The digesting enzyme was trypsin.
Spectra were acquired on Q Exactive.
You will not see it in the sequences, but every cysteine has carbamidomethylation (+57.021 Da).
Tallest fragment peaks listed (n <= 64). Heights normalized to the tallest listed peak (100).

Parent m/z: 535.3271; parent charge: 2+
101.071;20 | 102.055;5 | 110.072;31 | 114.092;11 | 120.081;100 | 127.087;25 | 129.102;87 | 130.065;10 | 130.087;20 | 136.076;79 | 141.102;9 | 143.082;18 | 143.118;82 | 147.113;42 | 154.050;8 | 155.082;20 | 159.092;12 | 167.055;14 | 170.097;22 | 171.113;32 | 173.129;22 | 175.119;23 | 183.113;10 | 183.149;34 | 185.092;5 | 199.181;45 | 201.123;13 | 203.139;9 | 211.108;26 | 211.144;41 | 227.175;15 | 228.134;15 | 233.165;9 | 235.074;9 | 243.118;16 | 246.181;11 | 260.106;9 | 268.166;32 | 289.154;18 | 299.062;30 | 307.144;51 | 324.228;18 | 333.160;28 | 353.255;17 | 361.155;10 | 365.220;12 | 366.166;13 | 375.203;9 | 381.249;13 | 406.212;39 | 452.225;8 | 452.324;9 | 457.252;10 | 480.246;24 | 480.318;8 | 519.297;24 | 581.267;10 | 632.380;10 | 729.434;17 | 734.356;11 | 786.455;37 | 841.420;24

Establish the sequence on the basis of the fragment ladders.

The 2+ precursor ion, m/z 535.3271, has neutral mass 1068.640 Da.

y ions read from the C-terminal end; the starting point is water plus a proton (19.018):
y1 147.113: +128.095 = K
y2 307.144: +160.031 = C(+57.02)
y3 406.212: +99.068 = V
y4 519.297: +113.085 = L/I
y5 632.380: +113.083 = L/I
y6 729.434: +97.054 = P
y7 786.455: +57.021 = G
From the last y ion to the intact peptide (MH+): 283.19 = an open gap

That gives [gap 283.19]GPLLVCK; these steps do not settle the rest. Any L could be I.

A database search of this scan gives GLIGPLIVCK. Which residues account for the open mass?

GLI accounts for the 283.19 gap (calc. 283.190).
Its calculated mass is 1068.637 Da, and the precursor gives 1068.640.

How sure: 0.95
Assignments:
129.102: y1-18
143.118: a2
307.144: y2
147.113: y1
406.212: y3
786.455: y7
268.166: IGP internal
171.113: b2
519.297: y4
130.087: y1-17
324.228: PLI internal
729.434: y6
381.249: LIGP internal
365.220: y6^2+
632.380: y5